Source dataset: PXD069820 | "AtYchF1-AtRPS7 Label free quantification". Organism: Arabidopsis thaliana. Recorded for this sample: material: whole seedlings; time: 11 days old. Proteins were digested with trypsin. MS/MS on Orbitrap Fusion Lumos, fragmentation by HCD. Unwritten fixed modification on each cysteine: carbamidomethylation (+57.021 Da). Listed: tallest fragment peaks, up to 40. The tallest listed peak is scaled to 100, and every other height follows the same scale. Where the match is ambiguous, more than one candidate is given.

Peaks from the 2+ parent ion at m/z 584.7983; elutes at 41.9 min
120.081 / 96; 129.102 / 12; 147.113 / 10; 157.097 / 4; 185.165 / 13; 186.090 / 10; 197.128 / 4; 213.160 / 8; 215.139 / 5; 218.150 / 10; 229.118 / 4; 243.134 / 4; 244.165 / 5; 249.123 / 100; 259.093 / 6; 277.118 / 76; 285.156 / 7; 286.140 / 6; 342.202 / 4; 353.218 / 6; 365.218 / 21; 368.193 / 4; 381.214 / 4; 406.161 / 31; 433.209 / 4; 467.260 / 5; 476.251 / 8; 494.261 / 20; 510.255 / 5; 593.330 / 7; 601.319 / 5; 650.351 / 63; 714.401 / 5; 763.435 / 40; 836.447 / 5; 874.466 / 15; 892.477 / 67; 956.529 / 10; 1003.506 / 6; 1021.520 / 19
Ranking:
* FEELGVEFAK [0.99]
Modified residues: none
Chemical formula: C55H81N11O17
Precursor mass error: +0.7 ppm
Cleavages seen: 9 of 9
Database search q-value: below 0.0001
What each peak is:
120.081  imm. F
129.102  y1-H2O
147.113  y1
157.097  internal GV
215.139  internal EL-CO
218.150  y2
229.118  internal VE
243.134  internal EL
249.123  a2
259.093  internal EE
277.118  b2
286.140  internal GVE
365.218  y3
406.161  b3
433.209  internal GVEF
476.251  y4-H2O
494.261  y4
593.330  y5
650.351  y6
763.435  y7
874.466  y8-H2O
892.477  y8
1003.506  y9-H2O
1021.520  y9
Looks chimeric with: LVELIVEEPK (2+), giving b2 213.160, y2 244.165, b3 342.202, y5 601.319, y6 714.401, y8 956.529